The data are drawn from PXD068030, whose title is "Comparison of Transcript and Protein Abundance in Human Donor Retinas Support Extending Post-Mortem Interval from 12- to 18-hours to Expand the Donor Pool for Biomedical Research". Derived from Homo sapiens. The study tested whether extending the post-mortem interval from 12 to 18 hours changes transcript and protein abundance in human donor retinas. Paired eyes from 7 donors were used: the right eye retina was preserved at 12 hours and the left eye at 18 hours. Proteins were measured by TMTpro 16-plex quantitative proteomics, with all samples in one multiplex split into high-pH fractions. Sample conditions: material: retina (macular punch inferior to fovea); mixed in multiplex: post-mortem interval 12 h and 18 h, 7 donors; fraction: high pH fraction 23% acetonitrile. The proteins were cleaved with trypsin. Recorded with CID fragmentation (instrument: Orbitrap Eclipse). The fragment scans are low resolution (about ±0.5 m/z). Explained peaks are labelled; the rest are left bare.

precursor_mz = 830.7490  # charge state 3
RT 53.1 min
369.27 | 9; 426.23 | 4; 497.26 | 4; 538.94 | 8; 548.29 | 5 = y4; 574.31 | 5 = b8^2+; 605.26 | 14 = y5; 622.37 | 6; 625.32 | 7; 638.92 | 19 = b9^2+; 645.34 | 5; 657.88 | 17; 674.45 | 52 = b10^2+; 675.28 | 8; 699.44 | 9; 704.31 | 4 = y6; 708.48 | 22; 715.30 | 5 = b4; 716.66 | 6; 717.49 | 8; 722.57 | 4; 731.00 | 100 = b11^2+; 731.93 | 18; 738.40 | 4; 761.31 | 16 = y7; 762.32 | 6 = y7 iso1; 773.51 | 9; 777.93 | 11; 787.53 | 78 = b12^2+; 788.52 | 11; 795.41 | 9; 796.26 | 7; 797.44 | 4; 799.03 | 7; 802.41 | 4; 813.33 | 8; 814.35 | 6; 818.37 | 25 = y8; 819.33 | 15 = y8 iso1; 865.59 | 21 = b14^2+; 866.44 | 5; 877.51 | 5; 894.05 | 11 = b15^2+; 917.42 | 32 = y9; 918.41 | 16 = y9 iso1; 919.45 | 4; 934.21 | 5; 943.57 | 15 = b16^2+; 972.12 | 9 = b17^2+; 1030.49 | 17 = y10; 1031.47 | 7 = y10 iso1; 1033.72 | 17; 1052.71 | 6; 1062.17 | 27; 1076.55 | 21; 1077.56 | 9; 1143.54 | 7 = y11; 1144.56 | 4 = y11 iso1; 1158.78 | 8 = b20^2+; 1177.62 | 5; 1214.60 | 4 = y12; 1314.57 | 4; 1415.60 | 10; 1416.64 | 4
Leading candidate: [TMTpro]-AMAHC[Carbamidomethyl]GSQEALIVGGVGC[Carbamidomethyl]NVR [firm, 99%]
PTMs: a TMTpro tag on the N-terminus, carbamidomethylation on C5 and carbamidomethylation on C18
Formula: C96[13C]7H173N31[15N]2O32S3
Mass error: -0.4 ppm
Intensity explained: 60%
Backbone bonds with an ion: 12 of 20
Protein match: tRNA N6-adenosine threonylcarbamoyltransferase (OSGEP, Q9NPF4)
Species: Homo sapiens
Neutral mass: 2489.225 Da
Order not shown by the fragments: A1-H4, C5-Q8, C18-V20